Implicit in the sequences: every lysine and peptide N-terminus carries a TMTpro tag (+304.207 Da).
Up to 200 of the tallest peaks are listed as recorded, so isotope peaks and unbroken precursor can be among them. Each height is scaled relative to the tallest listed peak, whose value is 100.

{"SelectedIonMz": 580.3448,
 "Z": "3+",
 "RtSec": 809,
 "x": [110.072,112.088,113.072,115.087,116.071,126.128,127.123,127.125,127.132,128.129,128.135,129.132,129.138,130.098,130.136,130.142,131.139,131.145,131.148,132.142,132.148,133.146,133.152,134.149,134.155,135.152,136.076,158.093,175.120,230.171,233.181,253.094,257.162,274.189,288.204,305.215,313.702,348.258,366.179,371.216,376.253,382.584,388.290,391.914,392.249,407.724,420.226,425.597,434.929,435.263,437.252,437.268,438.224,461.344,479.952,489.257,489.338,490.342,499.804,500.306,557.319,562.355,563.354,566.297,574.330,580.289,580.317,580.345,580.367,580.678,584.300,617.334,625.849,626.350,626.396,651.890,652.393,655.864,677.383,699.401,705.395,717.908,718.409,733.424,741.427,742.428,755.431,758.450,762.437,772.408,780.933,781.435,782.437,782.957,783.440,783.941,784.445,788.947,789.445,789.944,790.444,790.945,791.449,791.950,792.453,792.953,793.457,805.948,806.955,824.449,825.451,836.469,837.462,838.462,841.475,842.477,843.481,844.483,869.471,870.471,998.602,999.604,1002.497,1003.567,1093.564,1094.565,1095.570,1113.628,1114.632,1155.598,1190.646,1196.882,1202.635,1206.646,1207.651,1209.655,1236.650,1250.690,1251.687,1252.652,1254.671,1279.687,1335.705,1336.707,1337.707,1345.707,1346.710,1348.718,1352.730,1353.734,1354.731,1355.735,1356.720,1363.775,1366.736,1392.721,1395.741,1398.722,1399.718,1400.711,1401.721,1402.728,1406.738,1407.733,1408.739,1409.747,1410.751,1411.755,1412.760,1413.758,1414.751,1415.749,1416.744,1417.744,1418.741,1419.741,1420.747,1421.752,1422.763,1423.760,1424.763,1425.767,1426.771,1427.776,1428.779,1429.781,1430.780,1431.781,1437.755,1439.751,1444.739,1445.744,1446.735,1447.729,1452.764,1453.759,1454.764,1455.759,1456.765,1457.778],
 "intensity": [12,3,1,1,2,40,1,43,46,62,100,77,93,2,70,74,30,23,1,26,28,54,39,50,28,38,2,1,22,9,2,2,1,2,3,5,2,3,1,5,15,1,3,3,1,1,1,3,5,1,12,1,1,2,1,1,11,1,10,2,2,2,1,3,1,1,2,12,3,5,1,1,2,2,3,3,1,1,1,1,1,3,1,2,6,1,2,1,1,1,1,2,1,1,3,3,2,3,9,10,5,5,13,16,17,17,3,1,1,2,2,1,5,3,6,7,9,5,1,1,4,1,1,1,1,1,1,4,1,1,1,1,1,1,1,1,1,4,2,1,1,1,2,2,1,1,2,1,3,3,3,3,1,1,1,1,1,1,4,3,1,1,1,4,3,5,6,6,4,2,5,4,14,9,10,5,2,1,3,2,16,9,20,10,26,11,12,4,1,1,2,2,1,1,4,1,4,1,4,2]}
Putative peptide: AIHDKEYVR
How sure: 99%
Next best: n/a
Elemental formula: C66[13C]14H129N17[15N]4O21 | Monoisotopic mass: 1738.0023 Da | Explained intensity: 70% | Cleavages seen: 8 of 8 | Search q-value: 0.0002 | Protein match: Alpha-aminoadipic semialdehyde synthase, mitochondrial (Aass, Q99K67) | Order not fixed by the main ion series: none
Fragment assignments:
imm(H)	110.072
imm(R-NH3)	112.088
tag reporter	126.128
tag reporter	127.123
tag reporter	127.125
tag reporter	127.132
tag reporter	128.129
tag reporter	128.135
tag reporter	129.132
tag reporter	129.138
tag reporter	130.136
tag reporter	130.142
tag reporter	131.139
tag reporter	131.145
tag reporter	131.148
tag reporter	132.142
tag reporter	132.148
tag reporter	133.146
tag reporter	133.152
tag reporter	134.149
tag reporter	134.155
tag reporter	135.152
imm(Y)	136.076
y1-NH3	158.093
y1	175.120
y2-NH3	257.162
y2	274.189
intact tag	305.215
b3^2	313.702
a1	348.258
int. IHD	366.179
b4^2	371.216
b1	376.253
y3-NH3	420.226
y3	437.252
a2	461.344
b2	489.338
b2 13C	490.342
y5^2	499.804
y5^2 13C	500.306
y6^2	557.319
y4	566.297
p^3	580.345
p^3 13C	580.678
y7-NH3^2	617.334
y7^2	625.849
y7^2 13C	626.350
b3	626.396
b6^2	651.890
b6^2 13C	652.393
int. DKE	677.383
b7^2	733.424
b4	741.427
b4 13C	742.428
b8^2	782.957
y5	998.602
y5 13C	999.604
y6	1113.628
y6 13C	1114.632
y7	1250.690
y7 13C	1251.687
y8	1363.775

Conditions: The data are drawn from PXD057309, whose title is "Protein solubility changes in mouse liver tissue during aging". The specimen is from Mus musculus. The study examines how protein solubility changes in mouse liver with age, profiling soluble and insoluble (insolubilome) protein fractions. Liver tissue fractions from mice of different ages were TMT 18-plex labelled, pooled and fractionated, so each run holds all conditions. Experimental condition: run type: fraction series; material: liver; fraction: 40. Digest: trypsin. MS/MS on Orbitrap Exploris 480, fragmentation by HCD.